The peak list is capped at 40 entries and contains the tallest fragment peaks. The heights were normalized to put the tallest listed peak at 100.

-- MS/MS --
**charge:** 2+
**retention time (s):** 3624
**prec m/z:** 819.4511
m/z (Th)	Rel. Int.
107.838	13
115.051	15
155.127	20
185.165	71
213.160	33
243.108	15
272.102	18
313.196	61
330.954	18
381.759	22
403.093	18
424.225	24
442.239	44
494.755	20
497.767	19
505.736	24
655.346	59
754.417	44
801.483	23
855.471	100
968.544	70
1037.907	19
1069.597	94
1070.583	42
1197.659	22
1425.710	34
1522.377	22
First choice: VLGGNQTLTVNVEGTK[+8.0142]
Estimated confidence: firm
Not ruled out: none
Modifications: a heavy SILAC label on K16; Formula: C63[13C]6H120N18[15N]2O25; Matched intensity: 70%; Protein: Nucleoporin p54 (NUP54, Q7Z3B4); Position in protein: 216-231; Observed mass: 1636.888 Da; Residues whose order the peaks leave open: V1-L2, G3-N5, N11-V12, G14-T15
Ion assignments:
855.471 → y8
1069.597 → y10
185.165 → a2
968.544 → y9
313.196 → y3
655.346 → y6
442.239 → y4
754.417 → y7
213.160 → b2
424.225 → b5-17
1197.659 → y11
155.127 → y1
115.051 → internal-GG
243.108 → internal-NQ

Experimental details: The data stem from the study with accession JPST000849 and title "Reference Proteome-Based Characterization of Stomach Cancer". Sample organism: Homo sapiens. Experimental condition: strain: SNU-1; material: cells; health: stomach cancer; fraction: fraction 7. Proteins were proteolysed with trypsin. Fragmentation: HCD; instrument: Q Exactive.